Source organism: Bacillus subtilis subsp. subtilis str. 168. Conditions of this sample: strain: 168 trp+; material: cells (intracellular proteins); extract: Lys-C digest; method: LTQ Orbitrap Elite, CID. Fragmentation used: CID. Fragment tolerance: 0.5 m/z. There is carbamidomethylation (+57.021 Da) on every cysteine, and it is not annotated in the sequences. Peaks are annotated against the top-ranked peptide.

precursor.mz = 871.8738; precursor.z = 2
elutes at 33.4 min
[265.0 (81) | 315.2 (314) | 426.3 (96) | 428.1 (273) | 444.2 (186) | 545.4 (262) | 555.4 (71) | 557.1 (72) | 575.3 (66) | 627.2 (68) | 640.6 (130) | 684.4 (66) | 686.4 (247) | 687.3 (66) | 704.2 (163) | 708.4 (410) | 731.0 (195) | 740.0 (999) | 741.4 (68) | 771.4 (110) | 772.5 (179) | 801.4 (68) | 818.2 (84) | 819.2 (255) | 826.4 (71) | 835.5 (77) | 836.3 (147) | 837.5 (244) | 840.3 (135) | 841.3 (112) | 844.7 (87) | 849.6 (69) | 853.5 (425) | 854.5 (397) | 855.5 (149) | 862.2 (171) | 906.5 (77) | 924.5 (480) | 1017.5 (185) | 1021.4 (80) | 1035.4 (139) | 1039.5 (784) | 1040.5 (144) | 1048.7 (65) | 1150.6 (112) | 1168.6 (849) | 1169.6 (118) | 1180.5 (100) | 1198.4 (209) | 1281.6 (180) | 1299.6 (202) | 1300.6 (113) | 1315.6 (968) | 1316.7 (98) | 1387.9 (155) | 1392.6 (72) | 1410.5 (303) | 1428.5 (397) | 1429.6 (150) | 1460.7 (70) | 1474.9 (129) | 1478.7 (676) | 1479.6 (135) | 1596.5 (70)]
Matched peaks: 315.2 -> y3 +PAK | 444.2 -> y4 +E | 545.4 -> y5 +T | 708.4 -> y6 +Y | 837.5 -> y7 +E | 924.5 -> y8 +S | 1039.5 -> y9 +D | 1168.6 -> y10 +E | 1315.6 -> y11 +F | 1478.7 -> y12 +Y | 740.0 -> y12++ | 265.0 -> b2 +TY | 428.1 -> b3 +Y | 575.3 -> b4 +F | 704.2 -> b5 +E | 819.2 -> b6 +D | 1035.4 -> b8 +SE | 1198.4 -> b9 +Y | 1299.6 -> b10 +T | 1428.5 -> b11 +E | 1596.5 -> b13 +PA | 426.3 -> y4-H2O | 1021.4 -> y9-H2O | 1460.7 -> y12-H2O | 731.0 -> y12-H2O++ | 557.1 -> b4-H2O | 686.4 -> b5-H2O | 801.4 -> b6-H2O | 1017.5 -> b8-H2O | 1180.5 -> b9-H2O | 1281.6 -> b10-H2O | 1410.5 -> b11-H2O | 687.3 -> b5-H2O iso1 | 1040.5 -> y9 iso1 | 1169.6 -> y10 iso1 | 1300.6 -> b10 iso1 | 1316.7 -> y11 iso1 | 1429.6 -> b11 iso1 | 1479.6 -> y12 iso1
Peptide candidates:
1. TYYFEDSEYTEPAK [firm]
Mods: none
Molecular formula: C80H107N15O29
Monoisotopic mass: 1741.7359 Da
Share of listed intensity explained: 76%
Bonds covered: 11 of 13
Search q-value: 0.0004
Organism: Bacillus subtilis
Neutral mass: 1741.733 Da
Cleavage: one end was not made by the enzyme